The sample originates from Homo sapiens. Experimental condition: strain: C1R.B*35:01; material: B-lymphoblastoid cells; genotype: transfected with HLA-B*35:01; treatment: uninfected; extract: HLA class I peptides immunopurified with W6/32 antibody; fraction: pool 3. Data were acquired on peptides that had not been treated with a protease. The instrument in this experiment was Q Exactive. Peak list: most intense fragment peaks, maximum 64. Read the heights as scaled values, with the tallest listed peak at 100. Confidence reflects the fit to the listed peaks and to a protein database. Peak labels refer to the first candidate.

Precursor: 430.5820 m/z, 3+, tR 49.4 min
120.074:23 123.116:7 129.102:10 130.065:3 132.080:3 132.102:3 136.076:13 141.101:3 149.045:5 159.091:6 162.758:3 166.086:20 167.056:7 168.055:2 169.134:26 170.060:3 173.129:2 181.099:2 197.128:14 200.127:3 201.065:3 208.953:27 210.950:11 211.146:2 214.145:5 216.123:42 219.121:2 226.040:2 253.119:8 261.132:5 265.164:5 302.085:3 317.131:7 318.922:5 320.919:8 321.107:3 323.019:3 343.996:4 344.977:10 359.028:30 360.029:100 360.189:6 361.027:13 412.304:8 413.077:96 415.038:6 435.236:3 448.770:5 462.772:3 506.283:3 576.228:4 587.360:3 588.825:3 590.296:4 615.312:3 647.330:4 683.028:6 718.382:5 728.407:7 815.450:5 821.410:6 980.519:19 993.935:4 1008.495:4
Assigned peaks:
166.09  y(1) +F
253.12  y(2) +S
590.30  y(5) +HSI
718.38  y(6) +K
980.52  y(8) +YV
588.83  y(10)^2+ +PV
211.15  b(2) +IP
462.77  b(8)^2+
136.08  Y immonium
Top hit: IPVYVKHSISF
Confidence: high
PTMs: none
Backbone bonds with an ion: 8 of 10
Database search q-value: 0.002
Protein: AP-3 complex subunit mu-1 (AP3M1, Q9Y2T2)
Taxon: Homo sapiens
Precursor neutral mass: 1288.724 Da